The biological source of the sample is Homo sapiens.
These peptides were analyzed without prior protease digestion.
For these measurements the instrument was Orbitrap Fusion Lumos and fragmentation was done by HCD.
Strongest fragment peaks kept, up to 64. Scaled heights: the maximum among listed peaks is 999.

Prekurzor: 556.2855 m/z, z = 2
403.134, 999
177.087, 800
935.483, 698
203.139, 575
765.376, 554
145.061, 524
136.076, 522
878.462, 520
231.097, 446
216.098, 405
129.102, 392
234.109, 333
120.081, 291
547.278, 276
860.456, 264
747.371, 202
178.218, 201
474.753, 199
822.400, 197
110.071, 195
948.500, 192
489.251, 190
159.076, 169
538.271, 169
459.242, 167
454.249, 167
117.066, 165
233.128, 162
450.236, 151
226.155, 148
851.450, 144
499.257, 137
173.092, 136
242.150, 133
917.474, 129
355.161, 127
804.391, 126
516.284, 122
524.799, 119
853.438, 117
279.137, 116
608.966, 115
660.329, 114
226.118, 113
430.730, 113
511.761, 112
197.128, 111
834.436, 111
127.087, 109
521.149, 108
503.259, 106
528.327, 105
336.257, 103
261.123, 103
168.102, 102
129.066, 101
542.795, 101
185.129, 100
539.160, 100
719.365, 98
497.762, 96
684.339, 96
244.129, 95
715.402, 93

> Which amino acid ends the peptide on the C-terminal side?
Alanine, A.

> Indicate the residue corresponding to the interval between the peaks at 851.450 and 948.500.
The gap amounts to 97.050; the matching residue is proline (P) at residue mass 97.053.

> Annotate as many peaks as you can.
177.087 is y2, 935.483 is b9, 765.376 is b7, 145.061 is int(GS), 136.076 is imm. Y, 878.462 is b8, 216.098 is y3-H2O, 234.109 is y3, 547.278 is precursor-H2O 2+, 860.456 is b8-H2O, 747.371 is b7-H2O, 474.753 is y10 2+, 948.500 is y10, 159.076 is y2-H2O, 459.242 is b9-H2O 2+, 117.066 is int(GS-CO), 233.128 is a2, 226.155 is int(PK), 851.450 is y9, 917.474 is b9-H2O, 660.329 is b6-H2O, 430.730 is b8-H2O 2+, 511.761 is b10 2+, 261.123 is b2

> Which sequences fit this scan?
YPKTSTSLGSA [99%]

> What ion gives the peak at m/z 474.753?
m/z 474.753 is y10 2+: the last 10 residues (PKTSTSLGSA), charge 2+.

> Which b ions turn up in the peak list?
b2, b7, b8, b9 and b10.

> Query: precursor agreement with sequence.
Expected m/z 556.2851; deviation +0.7 ppm.